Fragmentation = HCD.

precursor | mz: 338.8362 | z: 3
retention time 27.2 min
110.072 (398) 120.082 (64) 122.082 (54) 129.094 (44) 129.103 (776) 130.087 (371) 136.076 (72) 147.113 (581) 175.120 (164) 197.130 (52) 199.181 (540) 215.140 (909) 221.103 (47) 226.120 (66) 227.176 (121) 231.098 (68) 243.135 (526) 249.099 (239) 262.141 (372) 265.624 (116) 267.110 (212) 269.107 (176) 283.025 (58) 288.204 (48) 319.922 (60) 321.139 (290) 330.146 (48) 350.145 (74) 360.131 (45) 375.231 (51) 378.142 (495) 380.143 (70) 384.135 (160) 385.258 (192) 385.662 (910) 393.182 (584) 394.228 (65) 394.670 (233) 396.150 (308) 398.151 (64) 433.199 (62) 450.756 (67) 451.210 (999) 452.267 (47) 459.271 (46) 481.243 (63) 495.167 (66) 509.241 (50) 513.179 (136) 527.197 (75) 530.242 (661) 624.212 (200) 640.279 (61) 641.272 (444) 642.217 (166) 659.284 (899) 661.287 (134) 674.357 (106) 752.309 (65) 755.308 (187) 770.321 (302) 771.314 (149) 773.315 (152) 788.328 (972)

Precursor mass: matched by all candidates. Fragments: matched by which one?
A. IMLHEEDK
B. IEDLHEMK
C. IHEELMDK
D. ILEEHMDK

D

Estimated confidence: very strong
Matched peaks: 147.113 [y1] | 262.141 [y2] | 393.182 [y3] | 530.242 [y4] | 265.624 [y4^2] | 659.284 [y5] | 330.146 [y5^2] | 788.328 [y6] | 394.670 [y6^2] | 451.210 [y7^2] | 227.176 [b2] | 129.103 [y1-18] | 130.087 [y1-17] | 641.272 [y5-18] | 321.139 [y5-18^2] | 770.321 [y6-18] | 385.662 [y6-18^2] | 199.181 [a2] | 215.140 [internal LE-28] | 243.135 [internal LE] | 249.099 [internal EH-18] | 267.110 [internal EH] | 269.107 [internal HM] | 378.142 [internal EEH-18] | 380.143 [internal EHM-18] | 384.135 [internal HMD] | 396.150 [internal EEH] | 398.151 [internal EHM] | 509.241 [internal LEEH] | 513.179 [internal EHMD] | 527.197 [internal EEHM] | 110.072 [immonium H]